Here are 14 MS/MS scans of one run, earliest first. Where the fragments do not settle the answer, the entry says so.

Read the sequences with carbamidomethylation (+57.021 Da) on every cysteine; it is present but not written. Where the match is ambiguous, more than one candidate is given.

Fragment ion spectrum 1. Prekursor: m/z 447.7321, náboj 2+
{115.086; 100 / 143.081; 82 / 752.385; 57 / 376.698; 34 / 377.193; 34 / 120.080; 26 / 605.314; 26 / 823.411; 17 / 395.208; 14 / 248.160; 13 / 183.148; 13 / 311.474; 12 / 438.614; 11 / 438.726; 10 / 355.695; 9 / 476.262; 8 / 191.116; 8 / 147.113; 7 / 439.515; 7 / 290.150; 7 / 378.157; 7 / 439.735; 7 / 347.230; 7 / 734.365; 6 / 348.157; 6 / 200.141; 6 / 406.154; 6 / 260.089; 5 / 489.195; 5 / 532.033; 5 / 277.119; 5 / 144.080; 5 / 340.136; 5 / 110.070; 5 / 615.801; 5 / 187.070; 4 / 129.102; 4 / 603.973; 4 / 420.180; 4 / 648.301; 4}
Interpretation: AAFEEVTK, probability 0.99
Modifications: none
Matched intensity: 69%
Source protein: UMP-CMP kinase (L484_023892, W9RFW9)
Identified fragments: 115.086 [a2]; 143.081 [b2]; 752.385 [y6]; 376.698 [y6^2]; 120.080 [immonium F]; 605.314 [y5]; 823.411 [y7]; 248.160 [y2]; 438.726 [precursor-18^2]; 476.262 [y4]; 147.113 [y1]; 290.150 [b3]; 347.230 [y3]; 734.365 [y6-18]; 348.157 [internal AFE]; 277.119 [internal FE]; 129.102 [y1-18]

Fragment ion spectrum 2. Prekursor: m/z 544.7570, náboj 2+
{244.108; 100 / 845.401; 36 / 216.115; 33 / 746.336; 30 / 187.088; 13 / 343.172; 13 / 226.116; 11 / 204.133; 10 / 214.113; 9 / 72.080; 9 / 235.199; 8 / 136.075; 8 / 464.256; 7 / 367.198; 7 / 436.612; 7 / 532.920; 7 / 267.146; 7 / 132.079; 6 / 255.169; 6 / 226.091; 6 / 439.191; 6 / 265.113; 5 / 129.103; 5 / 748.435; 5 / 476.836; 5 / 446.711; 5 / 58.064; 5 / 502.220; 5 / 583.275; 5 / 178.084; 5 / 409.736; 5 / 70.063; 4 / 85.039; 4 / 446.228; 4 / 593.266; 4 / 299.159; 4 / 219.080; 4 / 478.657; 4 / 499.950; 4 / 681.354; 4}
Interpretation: GWVYSEYGK, probability 0.99
Modifications: none
Matched intensity: 61%
Identified fragments: 244.108 [b2]; 845.401 [y7]; 216.115 [a2]; 746.336 [y6]; 343.172 [b3]; 204.133 [y2]; 72.080 [immonium V]; 136.075 [immonium Y]; 367.198 [y3]; 129.103 [y1-18]; 583.275 [y5]; 593.266 [b5]

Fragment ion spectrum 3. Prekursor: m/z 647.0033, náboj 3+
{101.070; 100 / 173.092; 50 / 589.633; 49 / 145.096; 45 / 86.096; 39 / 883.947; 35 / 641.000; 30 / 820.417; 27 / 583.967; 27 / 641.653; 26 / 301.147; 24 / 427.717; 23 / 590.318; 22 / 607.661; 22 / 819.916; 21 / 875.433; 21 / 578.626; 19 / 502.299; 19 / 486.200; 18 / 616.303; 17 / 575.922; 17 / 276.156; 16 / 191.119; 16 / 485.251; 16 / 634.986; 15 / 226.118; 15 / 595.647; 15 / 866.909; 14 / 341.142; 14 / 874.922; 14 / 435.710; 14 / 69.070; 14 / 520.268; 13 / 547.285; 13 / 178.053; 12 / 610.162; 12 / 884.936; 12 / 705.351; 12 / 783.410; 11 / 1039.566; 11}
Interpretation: TAQTQEELLAAHLEQEK, probability 0.90
Modifications: none
Matched intensity: 54%
Source protein: Nascent polypeptide-associated complex subunit alpha-like protein (L484_002489, W9S3Y1)
Identified fragments: 101.070 [immonium Q]; 173.092 [b2]; 589.633 [y15^3]; 145.096 [a2]; 86.096 [immonium L/I]; 883.947 [y15^2]; 641.000 [precursor-18^3]; 820.417 [y14^2 iso1]; 301.147 [b3]; 427.717 [y7^2]; 819.916 [y14^2]; 875.433 [y15-17^2]; 276.156 [y2]; 783.410 [y6]

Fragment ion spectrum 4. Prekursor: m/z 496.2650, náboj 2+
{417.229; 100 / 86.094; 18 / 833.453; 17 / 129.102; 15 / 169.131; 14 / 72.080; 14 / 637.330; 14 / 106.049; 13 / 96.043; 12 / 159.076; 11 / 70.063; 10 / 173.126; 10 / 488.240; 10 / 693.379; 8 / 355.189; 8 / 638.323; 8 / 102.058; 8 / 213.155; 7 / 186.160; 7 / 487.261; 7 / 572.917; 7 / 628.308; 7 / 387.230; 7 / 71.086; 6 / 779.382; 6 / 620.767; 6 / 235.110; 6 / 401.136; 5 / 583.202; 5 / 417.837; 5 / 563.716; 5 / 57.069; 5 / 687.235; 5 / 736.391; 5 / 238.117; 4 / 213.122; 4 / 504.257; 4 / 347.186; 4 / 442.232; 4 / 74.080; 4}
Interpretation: ASPVSFLDR, probability 0.95
Modifications: none
Matched intensity: 50%
Source protein: diaminopimelate epimerase (L484_008907, W9REY5)
Identified fragments: 417.229 [y7^2]; 86.094 [immonium L/I]; 833.453 [y7]; 72.080 [immonium V]; 637.330 [y5]; 159.076 [b2]; 70.063 [immonium P]; 487.261 [precursor-18^2]; 235.110 [internal SF]; 736.391 [y6]; 238.117 [b3-18]; 442.232 [b5]

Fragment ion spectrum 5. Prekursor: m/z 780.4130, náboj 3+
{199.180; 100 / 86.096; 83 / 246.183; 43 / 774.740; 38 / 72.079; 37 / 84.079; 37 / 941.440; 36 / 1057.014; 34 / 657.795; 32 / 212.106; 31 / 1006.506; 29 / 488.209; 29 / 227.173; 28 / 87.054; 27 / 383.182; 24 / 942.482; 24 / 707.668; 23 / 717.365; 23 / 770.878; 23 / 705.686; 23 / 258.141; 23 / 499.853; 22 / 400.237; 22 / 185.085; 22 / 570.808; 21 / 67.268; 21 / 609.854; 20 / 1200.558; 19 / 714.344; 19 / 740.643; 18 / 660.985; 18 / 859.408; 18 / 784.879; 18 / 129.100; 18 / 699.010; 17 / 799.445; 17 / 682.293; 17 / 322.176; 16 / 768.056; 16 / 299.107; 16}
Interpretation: ILTEGEKWENPKDPDEVLVK, probability 0.90
Modifications: none
Matched intensity: 56%
Source protein: peptidylprolyl isomerase (L484_015821, W9RDP0)
Identified fragments: 199.180 [a2]; 86.096 [immonium L/I]; 246.183 [y2]; 774.740 [precursor-17^3]; 72.079 [immonium V]; 84.079 [immonium K-17]; 941.440 [b16^2]; 1057.014 [y18^2]; 1006.506 [y17^2]; 227.173 [b2]; 87.054 [immonium N]; 770.878 [b13^2]; 258.141 [internal EK]; 400.237 [y7^2]; 1200.558 [b10]; 129.100 [y1-18]; 799.445 [y7]

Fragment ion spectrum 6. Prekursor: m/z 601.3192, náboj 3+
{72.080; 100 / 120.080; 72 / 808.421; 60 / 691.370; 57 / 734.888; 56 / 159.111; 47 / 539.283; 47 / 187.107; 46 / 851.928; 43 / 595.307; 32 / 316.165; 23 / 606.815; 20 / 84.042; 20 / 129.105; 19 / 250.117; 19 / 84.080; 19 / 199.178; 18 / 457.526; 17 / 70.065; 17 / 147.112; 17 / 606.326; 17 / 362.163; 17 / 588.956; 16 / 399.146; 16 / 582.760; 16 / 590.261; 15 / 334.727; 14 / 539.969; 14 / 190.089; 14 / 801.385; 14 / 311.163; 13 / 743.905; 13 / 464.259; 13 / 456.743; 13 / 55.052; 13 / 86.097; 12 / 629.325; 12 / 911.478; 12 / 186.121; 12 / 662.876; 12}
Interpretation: VSFSGIDGKPEDVLNPK, probability 0.90
Modifications: none
Matched intensity: 66%
Source protein: Putative methionine--tRNA ligase (L484_011249, W9RLU8)
Identified fragments: 72.080 [immonium V]; 120.080 [immonium F]; 808.421 [y15^2]; 691.370 [y13^2]; 734.888 [y14^2]; 159.111 [a2]; 539.283 [y15^3]; 187.107 [b2]; 851.928 [y16^2]; 595.307 [precursor-18^3]; 316.165 [b3-18]; 84.080 [immonium K-17]; 70.065 [immonium P]; 147.112 [y1]; 606.326 [y11^2]; 86.097 [immonium L/I]; 911.478 [y8]

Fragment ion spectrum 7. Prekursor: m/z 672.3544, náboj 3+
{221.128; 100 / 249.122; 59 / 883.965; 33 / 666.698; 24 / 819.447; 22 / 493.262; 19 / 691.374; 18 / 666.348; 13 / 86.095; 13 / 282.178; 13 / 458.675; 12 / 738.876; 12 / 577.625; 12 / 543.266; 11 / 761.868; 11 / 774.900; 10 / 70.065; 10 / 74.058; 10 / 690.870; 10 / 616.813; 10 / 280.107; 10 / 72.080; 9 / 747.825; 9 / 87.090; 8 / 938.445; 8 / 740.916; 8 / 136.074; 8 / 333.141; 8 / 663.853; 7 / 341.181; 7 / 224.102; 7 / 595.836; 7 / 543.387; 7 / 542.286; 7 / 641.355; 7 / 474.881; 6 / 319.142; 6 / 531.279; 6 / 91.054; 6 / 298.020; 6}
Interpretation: TFEGTVVNADVHSDIAIVK, probability 0.90
Modifications: none
Matched intensity: 47%
Source protein: Putative protease Do-like 14 (L484_006670, W9RQ48)
Identified fragments: 221.128 [a2]; 249.122 [b2]; 883.965 [y17^2]; 819.447 [y16^2]; 666.348 [precursor-18^3]; 86.095 [immonium L/I]; 690.870 [y13^2]; 72.080 [immonium V]; 543.387 [y5]

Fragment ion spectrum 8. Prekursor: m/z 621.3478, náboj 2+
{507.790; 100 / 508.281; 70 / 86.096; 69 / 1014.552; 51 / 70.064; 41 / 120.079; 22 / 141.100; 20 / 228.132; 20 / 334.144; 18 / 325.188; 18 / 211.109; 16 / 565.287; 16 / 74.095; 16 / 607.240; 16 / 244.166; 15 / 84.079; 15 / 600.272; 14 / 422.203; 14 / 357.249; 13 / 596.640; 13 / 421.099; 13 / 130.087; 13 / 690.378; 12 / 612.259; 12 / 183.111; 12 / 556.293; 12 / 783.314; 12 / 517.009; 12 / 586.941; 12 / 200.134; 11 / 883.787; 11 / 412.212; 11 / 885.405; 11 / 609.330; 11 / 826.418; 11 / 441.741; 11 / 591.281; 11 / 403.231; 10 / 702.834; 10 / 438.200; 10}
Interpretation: INPNIGEFLPK, probability 0.99
Modifications: none
Matched intensity: 53%
Source protein: U2 small nuclear ribonucleoprotein A (L484_004697, W9S9M5)
Identified fragments: 507.790 [y9^2]; 86.096 [immonium L/I]; 1014.552 [y9]; 70.064 [immonium P]; 120.079 [immonium F]; 228.132 [b2]; 325.188 [b3]; 211.109 [b2-17]; 244.166 [y2]; 422.203 [b4-17]; 357.249 [y3]; 130.087 [y1-17]; 690.378 [y6]; 556.293 [y10-17^2]; 609.330 [b6]

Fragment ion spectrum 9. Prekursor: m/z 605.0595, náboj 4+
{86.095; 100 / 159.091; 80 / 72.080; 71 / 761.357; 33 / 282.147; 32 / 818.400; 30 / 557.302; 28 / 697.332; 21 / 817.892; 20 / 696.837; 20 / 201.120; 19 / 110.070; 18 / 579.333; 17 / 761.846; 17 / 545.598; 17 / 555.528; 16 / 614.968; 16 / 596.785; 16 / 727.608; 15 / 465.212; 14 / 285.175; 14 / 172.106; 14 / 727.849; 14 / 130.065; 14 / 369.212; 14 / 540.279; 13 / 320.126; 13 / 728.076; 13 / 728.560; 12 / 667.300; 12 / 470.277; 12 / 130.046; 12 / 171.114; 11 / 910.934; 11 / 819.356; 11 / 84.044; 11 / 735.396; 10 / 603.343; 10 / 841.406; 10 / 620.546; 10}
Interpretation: QAVANLWIEVEAHHFDPNAQK, probability 0.90
Modifications: none
Matched intensity: 61%
Source protein: glutathione transferase (L484_009075, W9QWQ9)
Identified fragments: 86.095 [immonium L/I]; 159.091 [immonium W]; 72.080 [immonium V]; 761.357 [y13^2]; 282.147 [b3-17]; 818.400 [y14^2 iso1]; 557.302 [y5]; 817.892 [y14^2]; 696.837 [y12^2]; 110.070 [immonium H]; 579.333 [b6-18]; 545.598 [y14^3]; 172.106 [a2]; 540.279 [y5-17]; 910.934 [y15^2]; 84.044 [immonium E-18]

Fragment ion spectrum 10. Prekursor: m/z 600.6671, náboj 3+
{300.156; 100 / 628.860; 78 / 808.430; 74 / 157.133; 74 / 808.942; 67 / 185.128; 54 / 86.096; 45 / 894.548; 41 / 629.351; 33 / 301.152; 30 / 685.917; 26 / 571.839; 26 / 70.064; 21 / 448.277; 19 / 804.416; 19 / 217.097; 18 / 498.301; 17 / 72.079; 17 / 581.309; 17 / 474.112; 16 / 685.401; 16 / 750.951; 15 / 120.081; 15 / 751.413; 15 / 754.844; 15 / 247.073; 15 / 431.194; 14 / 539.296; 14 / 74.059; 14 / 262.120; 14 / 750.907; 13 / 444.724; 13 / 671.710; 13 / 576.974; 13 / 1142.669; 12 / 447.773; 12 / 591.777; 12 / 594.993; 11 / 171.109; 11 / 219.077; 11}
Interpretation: ALDMLNFTPLNGKPIR, probability 0.90
Modifications: none
Matched intensity: 64%
Source protein: Polyadenylate-binding protein (L484_027495, W9RY32)
Identified fragments: 300.156 [b3]; 628.860 [y11^2]; 808.430 [y14^2]; 157.133 [a2]; 185.128 [b2]; 86.096 [immonium L/I]; 894.548 [y8]; 571.839 [y10^2]; 70.064 [immonium P]; 498.301 [y9^2]; 685.401 [y12^2]; 120.081 [immonium F]; 751.413 [y13^2 iso1]; 247.073 [internal DM]; 431.194 [b4]; 74.059 [immonium T]; 262.120 [internal NF]; 750.907 [y13^2]; 1142.669 [y10]; 447.773 [y8^2]; 594.993 [precursor-17^3]

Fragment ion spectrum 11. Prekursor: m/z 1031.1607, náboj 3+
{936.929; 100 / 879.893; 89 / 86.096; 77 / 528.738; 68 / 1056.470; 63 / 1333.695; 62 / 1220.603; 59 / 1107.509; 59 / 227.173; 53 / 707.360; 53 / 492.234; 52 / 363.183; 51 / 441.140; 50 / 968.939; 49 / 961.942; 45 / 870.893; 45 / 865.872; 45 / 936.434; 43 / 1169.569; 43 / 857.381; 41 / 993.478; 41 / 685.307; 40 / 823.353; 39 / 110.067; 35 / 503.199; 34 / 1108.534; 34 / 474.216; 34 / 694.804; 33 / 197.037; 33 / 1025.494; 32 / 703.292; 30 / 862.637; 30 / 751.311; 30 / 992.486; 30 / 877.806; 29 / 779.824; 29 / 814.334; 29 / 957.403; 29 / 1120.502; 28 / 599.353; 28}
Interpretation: LHFHDCFVIGCDGSLLLDNTATIESEK, probability 0.90
Modifications: only the fixed ones
Matched intensity: 56%
Source protein: Peroxidase (L484_018475, W9SE23)
Identified fragments: 879.893 [b15^2]; 86.096 [immonium L/I]; 528.738 [b8^2]; 1056.470 [b8]; 1333.695 [y12]; 1220.603 [y11]; 1107.509 [y10]; 492.234 [y4]; 363.183 [y3]; 961.942 [y18^2]; 870.893 [b15-18^2]; 936.434 [b16^2]; 1169.569 [b9]; 823.353 [b14^2]; 474.216 [y4-18]; 1025.494 [precursor-17^3]; 751.311 [b12^2]; 992.486 [y9]; 779.824 [b13^2]; 814.334 [b14-18^2]; 957.403 [b7]

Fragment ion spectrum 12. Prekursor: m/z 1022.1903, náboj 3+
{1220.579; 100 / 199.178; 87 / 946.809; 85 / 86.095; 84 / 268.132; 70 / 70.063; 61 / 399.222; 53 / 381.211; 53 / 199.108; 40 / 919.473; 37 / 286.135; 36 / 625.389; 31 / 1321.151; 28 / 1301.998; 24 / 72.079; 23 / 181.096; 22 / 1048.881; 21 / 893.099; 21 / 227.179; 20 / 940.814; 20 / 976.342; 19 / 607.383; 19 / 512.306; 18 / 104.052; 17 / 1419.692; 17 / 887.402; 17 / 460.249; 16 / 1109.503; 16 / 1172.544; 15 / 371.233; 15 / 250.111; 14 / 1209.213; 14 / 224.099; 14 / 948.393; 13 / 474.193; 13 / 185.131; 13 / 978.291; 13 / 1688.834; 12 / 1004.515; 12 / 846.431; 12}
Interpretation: LLPTSIPYDFNIHIMDFQPGEYLNVK, probability 0.60
Identified fragments: 1220.579 [y20^2]; 199.178 [a2]; 86.095 [immonium L/I]; 70.063 [immonium P]; 399.222 [internal LPTS]; 199.108 [internal PT]; 919.473 [y8]; 625.389 [b6]; 72.079 [immonium V]; 181.096 [internal PT-18]; 227.179 [b2]; 607.383 [b6-18]; 512.306 [b5]; 104.052 [immonium M]; 1419.692 [y24^2]; 460.249 [y8^2]

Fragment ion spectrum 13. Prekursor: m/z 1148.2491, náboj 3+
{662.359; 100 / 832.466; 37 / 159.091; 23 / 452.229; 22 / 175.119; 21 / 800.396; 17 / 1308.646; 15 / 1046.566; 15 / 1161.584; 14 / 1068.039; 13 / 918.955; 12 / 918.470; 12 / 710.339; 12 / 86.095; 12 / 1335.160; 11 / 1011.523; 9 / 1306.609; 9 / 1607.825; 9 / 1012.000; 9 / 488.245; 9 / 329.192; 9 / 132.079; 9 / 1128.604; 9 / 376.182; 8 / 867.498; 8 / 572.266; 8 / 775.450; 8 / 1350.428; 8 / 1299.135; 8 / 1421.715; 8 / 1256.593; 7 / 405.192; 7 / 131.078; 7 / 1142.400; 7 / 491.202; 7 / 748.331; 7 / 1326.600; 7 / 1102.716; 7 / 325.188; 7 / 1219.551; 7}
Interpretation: VLDFLSFHPESMLTFAWLFDDVGIPINYR, probability 0.90
Modifications: none
Matched intensity: 69%
Source protein: Catalase (A0A6G8IRL7)
Identified fragments: 662.359 [y5]; 832.466 [y7]; 159.091 [immonium W]; 452.229 [y3]; 175.119 [y1]; 800.396 [b14-18^2]; 1308.646 [y11]; 1046.566 [y9]; 1161.584 [y10]; 1068.039 [b18^2]; 918.470 [b16^2]; 86.095 [immonium L/I]; 1011.523 [y17-18^2]; 1607.825 [y13]; 1012.000 [y17-17^2]; 775.450 [y6]; 1421.715 [y12]; 1256.593 [b21^2]; 405.192 [internal FAW]; 325.188 [internal PIN]

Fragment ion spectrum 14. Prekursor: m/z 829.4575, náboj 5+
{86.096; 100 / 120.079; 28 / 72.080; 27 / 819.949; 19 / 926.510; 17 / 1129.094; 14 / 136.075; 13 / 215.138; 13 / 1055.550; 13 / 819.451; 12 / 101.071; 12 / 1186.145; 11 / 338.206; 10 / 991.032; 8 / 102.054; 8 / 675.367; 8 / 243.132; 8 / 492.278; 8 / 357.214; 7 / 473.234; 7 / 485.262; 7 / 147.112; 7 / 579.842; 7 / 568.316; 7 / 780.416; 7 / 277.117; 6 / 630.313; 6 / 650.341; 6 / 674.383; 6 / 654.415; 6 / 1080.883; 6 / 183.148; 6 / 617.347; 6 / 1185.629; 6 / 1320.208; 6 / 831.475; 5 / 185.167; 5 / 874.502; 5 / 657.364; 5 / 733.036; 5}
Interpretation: ELLFTAPGALQYLSGVILFEETLYQSTAAGKPFVEVLK, probability 0.90
Modifications: none
Matched intensity: 80%
Source protein: Fructose-bisphosphate aldolase (L484_013808, W9QQH1)
Identified fragments: 86.096 [immonium L/I]; 120.079 [immonium F]; 72.080 [immonium V]; 819.949 [y15^2 iso1]; 926.510 [y17^2]; 1129.094 [y20^2]; 136.075 [immonium Y]; 215.138 [a2]; 1055.550 [y19^2]; 819.451 [y15^2]; 101.071 [immonium Q]; 338.206 [b3-18]; 991.032 [y18^2]; 102.054 [a1]; 675.367 [b6]; 243.132 [b2]; 492.278 [y14^3]; 357.214 [internal LSGV]; 473.234 [internal PFVE]; 147.112 [y1]; 579.842 [y11^2]; 277.117 [internal FE]; 1185.629 [y21^2]; 1320.208 [y24^2]; 657.364 [b6-18]

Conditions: The sample was obtained from Morus alba. Sample details: material: suspension culture cells; extract: total protein, phenol extraction, tryptic digest; treatment: control (unelicited); time: 72 h. The protease here was trypsin. Instrument: 6550 iFunnel Q-TOF LC/MS (fragmentation by CID).